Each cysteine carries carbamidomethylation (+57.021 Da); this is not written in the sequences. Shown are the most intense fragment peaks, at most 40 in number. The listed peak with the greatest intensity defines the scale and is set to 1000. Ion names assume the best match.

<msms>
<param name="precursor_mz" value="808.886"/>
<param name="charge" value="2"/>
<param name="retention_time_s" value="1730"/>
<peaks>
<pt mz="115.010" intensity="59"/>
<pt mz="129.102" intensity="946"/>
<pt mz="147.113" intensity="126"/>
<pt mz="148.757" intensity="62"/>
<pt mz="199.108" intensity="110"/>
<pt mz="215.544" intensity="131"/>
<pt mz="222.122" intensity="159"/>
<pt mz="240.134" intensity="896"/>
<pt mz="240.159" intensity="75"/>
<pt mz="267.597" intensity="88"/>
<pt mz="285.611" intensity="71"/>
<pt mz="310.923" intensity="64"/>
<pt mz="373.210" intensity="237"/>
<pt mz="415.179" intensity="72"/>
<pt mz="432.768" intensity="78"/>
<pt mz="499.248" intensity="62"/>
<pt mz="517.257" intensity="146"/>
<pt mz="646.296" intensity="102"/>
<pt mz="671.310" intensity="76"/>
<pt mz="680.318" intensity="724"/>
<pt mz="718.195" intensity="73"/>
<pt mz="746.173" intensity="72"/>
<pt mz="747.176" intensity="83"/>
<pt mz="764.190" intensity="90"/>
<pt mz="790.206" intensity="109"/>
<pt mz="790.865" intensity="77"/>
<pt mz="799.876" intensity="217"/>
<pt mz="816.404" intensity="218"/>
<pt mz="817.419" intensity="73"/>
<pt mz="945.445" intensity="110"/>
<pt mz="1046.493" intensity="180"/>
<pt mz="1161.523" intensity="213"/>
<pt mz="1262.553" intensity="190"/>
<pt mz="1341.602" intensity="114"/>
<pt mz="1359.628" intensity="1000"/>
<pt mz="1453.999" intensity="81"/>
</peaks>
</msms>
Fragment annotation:
147.113,y1 +K
373.210,y3 +PE
517.257,y5 +GS
646.296,y6 +E
816.404,y8 +GL
945.445,y9 +E
1046.493,y10 +T
1161.523,y11 +D
1262.553,y12 +T
1359.628,y13 +P
680.318,y13(2+)
1341.602,b13
671.310,b13(2+)
129.102,y1-18
499.248,y5-18
240.134,b2-18
799.876,prec-18(2+)
199.108,PT internal
415.179,PTDT internal
Potential peptides:
* EKPTDTEGLEGSPEK [99%]
Modifications: none; Theoretical neutral mass: 1615.7577 Da; From protein: Protein phosphatase 1 regulatory subunit 12B (PPP1R12B, O60237); Protein positions: 676-690; Residues whose order the peaks leave open: E1-K2, G8-L9, G11-S12

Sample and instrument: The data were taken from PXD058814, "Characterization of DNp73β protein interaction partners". Species sampled: Homo sapiens. Sample details: strain: Saos-2; material: cells; extract: co-immunoprecipitate. Digest: trypsin. Recorded with HCD fragmentation (instrument: Q Exactive HF).